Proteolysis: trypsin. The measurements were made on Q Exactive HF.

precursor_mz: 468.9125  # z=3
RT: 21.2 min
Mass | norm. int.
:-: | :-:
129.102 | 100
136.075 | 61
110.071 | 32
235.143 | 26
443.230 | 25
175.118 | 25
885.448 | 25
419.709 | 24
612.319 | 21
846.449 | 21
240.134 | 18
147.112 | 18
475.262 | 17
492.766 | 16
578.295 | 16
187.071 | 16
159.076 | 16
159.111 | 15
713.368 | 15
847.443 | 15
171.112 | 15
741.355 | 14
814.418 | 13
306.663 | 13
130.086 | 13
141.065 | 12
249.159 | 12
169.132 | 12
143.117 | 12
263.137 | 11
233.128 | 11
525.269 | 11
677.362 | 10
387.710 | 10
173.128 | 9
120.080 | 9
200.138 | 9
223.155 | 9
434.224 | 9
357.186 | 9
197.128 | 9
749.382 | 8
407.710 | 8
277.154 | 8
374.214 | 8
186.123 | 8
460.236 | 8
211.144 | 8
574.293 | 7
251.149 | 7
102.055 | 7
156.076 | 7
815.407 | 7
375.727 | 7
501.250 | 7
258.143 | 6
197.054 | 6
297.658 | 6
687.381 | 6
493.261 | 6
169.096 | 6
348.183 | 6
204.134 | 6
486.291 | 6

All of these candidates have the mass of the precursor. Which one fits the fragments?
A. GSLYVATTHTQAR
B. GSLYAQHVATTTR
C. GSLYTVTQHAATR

GSLYVATTHTQAR, option A. The b and y ions that match come to 14 for A, 4 for B and 4 for C.

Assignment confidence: 99%
Matched peaks:
imm(H)	110.07
imm(Y)	136.08
y1+	175.12
b3-H2O+	240.13
b3+	258.14
y5-H2O++	297.66
y5++	306.66
y6-H2O++	348.18
y6++	357.19
y3+	374.21
y7++	407.71
y8-H2O++	434.22
y8++	443.23
y4+	475.26
y9++	492.77
y10++	574.29
y5+	612.32
y6+	713.37
y7+	814.42
y8+	885.45